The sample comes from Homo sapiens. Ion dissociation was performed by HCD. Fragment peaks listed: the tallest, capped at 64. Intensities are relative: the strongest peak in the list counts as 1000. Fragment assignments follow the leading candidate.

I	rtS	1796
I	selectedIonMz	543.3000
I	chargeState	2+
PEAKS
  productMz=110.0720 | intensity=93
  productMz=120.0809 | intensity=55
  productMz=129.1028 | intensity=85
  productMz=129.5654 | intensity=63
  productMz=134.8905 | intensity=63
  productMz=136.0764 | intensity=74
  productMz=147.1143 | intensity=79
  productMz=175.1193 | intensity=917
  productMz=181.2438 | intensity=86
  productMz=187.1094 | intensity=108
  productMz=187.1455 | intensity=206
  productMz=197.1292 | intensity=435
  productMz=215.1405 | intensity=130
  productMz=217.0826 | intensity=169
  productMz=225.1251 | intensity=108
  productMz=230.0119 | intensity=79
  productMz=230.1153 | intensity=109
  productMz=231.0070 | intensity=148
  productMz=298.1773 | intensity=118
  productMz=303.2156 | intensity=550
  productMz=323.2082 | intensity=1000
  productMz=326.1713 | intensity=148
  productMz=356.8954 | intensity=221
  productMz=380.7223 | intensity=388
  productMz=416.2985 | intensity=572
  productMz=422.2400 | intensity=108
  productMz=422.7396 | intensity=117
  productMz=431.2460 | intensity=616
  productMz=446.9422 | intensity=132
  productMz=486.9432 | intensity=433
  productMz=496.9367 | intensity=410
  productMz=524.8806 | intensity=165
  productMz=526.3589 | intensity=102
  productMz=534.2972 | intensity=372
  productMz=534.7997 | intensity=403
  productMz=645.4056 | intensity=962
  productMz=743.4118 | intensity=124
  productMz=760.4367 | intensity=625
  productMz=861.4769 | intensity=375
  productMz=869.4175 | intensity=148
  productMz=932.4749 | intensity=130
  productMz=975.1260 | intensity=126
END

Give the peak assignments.
y1 at 175.1193; y2 at 303.2156; y3 at 416.2985; y5 at 645.4056; y5++ at 323.2082; y6 at 760.4367; y6++ at 380.7223; y7 at 861.4769; y7++ at 431.2460; b2 at 225.1251; b3 at 326.1713; y6-NH3 at 743.4118; y7-H2O++ at 422.2400; y7-NH3++ at 422.7396; a2 at 197.1292; a3 at 298.1773; precursor-H2O++ at 534.2972; precursor-NH3++ at 534.7997; int. LT-CO at 187.1455; int. LT at 215.1405; int. TD at 217.0826; int. TQ at 230.1153

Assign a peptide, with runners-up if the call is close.
[Gln->pyro-Glu]-QLTDTQIKR - fairly high

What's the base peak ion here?
m/z 323.2082 is assigned as y5++, that is, the last 5 residues (TQIKR), charge 2+.